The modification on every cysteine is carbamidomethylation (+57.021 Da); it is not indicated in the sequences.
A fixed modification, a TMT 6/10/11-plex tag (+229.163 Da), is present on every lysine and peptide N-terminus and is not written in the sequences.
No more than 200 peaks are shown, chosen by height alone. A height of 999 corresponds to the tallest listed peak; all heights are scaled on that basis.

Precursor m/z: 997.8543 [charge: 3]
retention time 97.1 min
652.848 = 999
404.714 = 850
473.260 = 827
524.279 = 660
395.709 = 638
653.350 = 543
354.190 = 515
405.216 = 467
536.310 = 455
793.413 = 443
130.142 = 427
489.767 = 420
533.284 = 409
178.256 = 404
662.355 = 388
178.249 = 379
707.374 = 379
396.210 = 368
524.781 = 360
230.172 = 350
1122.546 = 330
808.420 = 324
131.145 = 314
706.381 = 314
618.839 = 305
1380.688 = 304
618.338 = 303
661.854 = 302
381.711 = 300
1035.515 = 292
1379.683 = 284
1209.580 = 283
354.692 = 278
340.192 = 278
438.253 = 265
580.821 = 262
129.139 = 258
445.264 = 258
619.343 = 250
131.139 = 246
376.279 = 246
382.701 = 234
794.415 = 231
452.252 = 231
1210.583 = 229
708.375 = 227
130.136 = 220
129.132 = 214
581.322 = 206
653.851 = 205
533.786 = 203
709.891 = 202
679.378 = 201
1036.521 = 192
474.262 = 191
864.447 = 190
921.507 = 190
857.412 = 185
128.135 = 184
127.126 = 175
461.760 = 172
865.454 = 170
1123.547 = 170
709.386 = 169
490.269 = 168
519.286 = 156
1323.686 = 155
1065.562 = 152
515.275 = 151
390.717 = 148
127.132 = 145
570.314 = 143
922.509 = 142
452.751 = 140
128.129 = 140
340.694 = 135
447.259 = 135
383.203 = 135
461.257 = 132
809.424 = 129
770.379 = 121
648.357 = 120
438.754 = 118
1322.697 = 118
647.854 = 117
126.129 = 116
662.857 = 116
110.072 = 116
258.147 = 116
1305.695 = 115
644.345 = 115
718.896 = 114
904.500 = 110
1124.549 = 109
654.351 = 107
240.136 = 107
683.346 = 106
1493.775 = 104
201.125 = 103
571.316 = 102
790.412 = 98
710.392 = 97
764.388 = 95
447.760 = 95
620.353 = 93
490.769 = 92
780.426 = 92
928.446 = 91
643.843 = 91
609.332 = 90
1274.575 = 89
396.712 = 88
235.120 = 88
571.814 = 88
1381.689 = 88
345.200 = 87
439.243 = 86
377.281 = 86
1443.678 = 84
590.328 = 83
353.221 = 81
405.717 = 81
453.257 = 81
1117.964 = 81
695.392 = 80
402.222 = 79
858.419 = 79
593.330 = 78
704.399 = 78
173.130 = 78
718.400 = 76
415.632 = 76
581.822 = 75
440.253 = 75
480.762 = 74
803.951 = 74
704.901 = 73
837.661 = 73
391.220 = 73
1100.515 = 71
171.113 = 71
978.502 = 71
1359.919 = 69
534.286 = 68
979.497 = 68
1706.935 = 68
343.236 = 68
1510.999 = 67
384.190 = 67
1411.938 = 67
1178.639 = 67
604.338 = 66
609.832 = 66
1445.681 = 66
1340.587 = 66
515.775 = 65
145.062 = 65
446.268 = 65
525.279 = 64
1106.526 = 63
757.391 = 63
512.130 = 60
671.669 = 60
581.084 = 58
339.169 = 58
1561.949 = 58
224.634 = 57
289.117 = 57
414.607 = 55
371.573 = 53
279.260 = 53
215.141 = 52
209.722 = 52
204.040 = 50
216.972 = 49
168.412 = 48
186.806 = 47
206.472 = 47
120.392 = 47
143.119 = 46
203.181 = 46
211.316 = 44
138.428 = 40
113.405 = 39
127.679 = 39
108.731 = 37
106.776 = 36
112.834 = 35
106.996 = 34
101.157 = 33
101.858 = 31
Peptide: DGAPHTIGSLGSIIGLSSGNASSM(ox)CK
Probability correct: 0.99
Modified residues: oxidation on M24 | Molecular formula: C119[13C]8H213N33[15N]2O43S2 | Theoretical neutral mass: 2990.5207 Da | Matched intensity: 75% | Protein: Transcriptional regulator, MarR family (Dhaf_1292, B8G230) | Measured neutral mass: 2990.541 Da | Residues the ladder does not order: G15-N20
Explained peaks: 652.848 (b(12)-H2O++); 404.714 (b(6)++); 473.260 (b(3)); 524.279 (b(9)-H2O++); 395.709 (b(6)-H2O++); 653.350 (b(12)-H2O++ isotope); 354.190 (b(5)++); 405.216 (b(6)++ isotope); 536.310 (y(2)); 793.413 (y(5)-CH4SO); 130.142 (tag reporter); 489.767 (b(8)++); 533.284 (b(9)++); 662.355 (b(12)++ isotope); 707.374 (b(5)); 396.210 (b(6)-H2O++ isotope); 524.781 (b(9)-H2O++ isotope); 230.172 (whole tag); 1122.546 (y(9)-CH4SO); 808.420 (b(6)); 131.145 (tag reporter); 706.381 (y(4)-CH4SO); 618.839 (b(11)++ isotope); 1380.688 (y(12)-CH4SO isotope); 618.338 (b(11)++); 661.854 (b(12)++); 1035.515 (y(8)-CH4SO); 1379.683 (y(12)-CH4SO); 1209.580 (y(10)-CH4SO); 354.692 (b(5)++ isotope); 580.821 (b(10)-H2O++); 129.139 (tag reporter); 445.264 (a(3)); 619.343 (b(11)++ 2nd isotope); 131.139 (tag reporter); 376.279 (y(1)); 794.415 (y(5)-CH4SO isotope); 452.252 (b(7)-H2O++); 1210.583 (y(10)-CH4SO isotope); 708.375 (b(5) isotope); 130.136 (tag reporter); 129.132 (tag reporter); 581.322 (b(10)-H2O++ isotope); 653.851 (b(12)-H2O++ 2nd isotope); 533.786 (b(9)++ isotope); 679.378 (a(5)); 1036.521 (y(8)-CH4SO isotope); 474.262 (b(3) isotope); 864.447 (y(6)-CH4SO); 921.507 (b(7)); 857.412 (y(5)); 128.135 (tag reporter); 127.126 (tag reporter); 865.454 (y(6)-CH4SO isotope); 1123.547 (y(9)-CH4SO isotope); 490.269 (b(8)++ isotope); 519.286 (y(2)-NH3); 1065.562 (b(9)); 127.132 (tag reporter); 570.314 (b(4)); 922.509 (b(7) isotope); 452.751 (b(7)-H2O++ isotope); 128.129 (tag reporter); 461.257 (b(7)++); 809.424 (b(6) isotope); 770.379 (y(4)); 1322.697 (b(12)); 126.129 (tag reporter); 662.857 (b(12)++ 2nd isotope); 110.072 (immonium H); 258.147 (internal IGS); 718.896 (b(13)++ isotope); 1124.549 (y(9)-CH4SO 2nd isotope); 654.351 (b(12)-H2O++ 3rd isotope); 240.136 (internal IGS-H2O); 683.346 (y(3)); 201.125 (internal SL); 571.316 (b(4) isotope); 790.412 (b(6)-H2O); 490.769 (b(8)++ 2nd isotope); 780.426 (a(6)); 928.446 (y(6)); 609.332 (b(11)-H2O++); 396.712 (b(6)-H2O++ 2nd isotope); 235.120 (internal PH); 1381.689 (y(12)-CH4SO 2nd isotope); 345.200 (b(1)); 377.281 (y(1) isotope); 1443.678 (y(12)); 405.717 (b(6)++ 2nd isotope); 453.257 (b(7)-H2O++ 2nd isotope); 402.222 (b(2)); 858.419 (y(5) isotope); 173.130 (internal SL-CO); 718.400 (b(13)++); 581.822 (b(10)-H2O++ 2nd isotope); 480.762 (b(8)-H2O++); 171.113 (internal IG); 978.502 (y(7)-CH4SO); 534.286 (b(9)++ 2nd isotope); 979.497 (y(7)-CH4SO isotope); 1178.639 (b(10)); 609.832 (b(11)-H2O++ isotope); 145.062 (internal GS); 446.268 (a(3) isotope); 525.279 (b(9)-H2O++ 2nd isotope); 215.141 (internal TI); 143.119 (internal IG-CO)

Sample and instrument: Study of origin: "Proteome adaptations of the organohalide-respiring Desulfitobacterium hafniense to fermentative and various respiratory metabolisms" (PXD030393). Sample from Desulfitobacterium hafniense DCB-2. Recorded for this sample: strain: DCB-2; material: cells; extract: OFF-Gel peptide fraction; fraction: 09. Digestion enzyme: trypsin. Acquisition: HCD on Orbitrap Fusion Lumos.